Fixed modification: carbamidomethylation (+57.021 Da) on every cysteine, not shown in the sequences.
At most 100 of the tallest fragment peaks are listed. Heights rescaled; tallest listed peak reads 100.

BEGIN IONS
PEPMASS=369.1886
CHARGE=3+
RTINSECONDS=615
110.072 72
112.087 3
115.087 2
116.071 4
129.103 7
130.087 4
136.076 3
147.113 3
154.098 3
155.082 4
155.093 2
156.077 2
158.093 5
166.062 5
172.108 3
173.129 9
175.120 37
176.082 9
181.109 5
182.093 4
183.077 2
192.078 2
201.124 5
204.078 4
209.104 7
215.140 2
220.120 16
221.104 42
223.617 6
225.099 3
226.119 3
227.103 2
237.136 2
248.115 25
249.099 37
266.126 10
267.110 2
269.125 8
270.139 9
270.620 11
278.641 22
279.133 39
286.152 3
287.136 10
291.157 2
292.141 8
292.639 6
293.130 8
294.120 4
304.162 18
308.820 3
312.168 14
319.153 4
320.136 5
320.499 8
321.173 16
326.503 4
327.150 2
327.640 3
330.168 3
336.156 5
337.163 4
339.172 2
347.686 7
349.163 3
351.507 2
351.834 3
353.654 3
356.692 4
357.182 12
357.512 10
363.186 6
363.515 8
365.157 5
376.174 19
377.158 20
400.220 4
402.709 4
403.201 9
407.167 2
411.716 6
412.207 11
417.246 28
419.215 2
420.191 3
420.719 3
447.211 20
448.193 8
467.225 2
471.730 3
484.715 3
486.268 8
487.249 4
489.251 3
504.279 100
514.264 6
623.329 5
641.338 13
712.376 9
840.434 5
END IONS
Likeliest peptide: QHQAHSLER
Probability correct: 99%
Modifications: none
Elemental formula: C45H72N18O15
Precursor neutral mass: 1104.544 Da
Stretches of unproven order: none
Fragment annotation:
* 175.120 = y1 +R
* 304.162 = y2 +E
* 417.246 = y3 +L
* 504.279 = y4 +S
* 641.338 = y5 +H
* 321.173 = y5++
* 712.376 = y6 +A
* 356.692 = y6++
* 840.434 = y7 +Q
* 420.719 = y7++
* 489.251 = y8++ +H
* 326.503 = y8+++
* 266.126 = b2 +QH
* 158.093 = y1-NH3
* 286.152 = y2-H2O
* 287.136 = y2-NH3
* 400.220 = y3-NH3
* 486.268 = y4-H2O
* 487.249 = y4-NH3
* 623.329 = y5-H2O
* 312.168 = y5-H2O++
* 347.686 = y6-H2O++
* 411.716 = y7-H2O++
* 412.207 = y7-NH3++
* 248.115 = b2-H2O
* 249.099 = b2-NH3
* 376.174 = b3-H2O
* 377.158 = b3-NH3
* 447.211 = b4-H2O
* 448.193 = b4-NH3
* 292.639 = b5-H2O++
* 293.130 = b5-NH3++
* 336.156 = b6-H2O++
* 363.186 = precursor-H2O+++
* 363.515 = precursor-NH3+++
* 173.129 = internal SL-CO
* 181.109 = internal AH-CO
* 201.124 = internal SL
* 209.104 = internal AH
* 225.099 = internal HS
* 330.168 = internal SLE
* 337.163 = internal HQA
* 467.225 = internal HSLE
* 110.072 = immonium H
* 112.087 = immonium R-NH3

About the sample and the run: The material is from Homo sapiens. Sample conditions: clinical group: histologically normal; time: adult; material: spinal cord; extract: SDS-PAGE gel protein fractionation; method: gel fractionation, LTQ Orbitrap Elite; fraction: 18. Precursors were fragmented using HCD.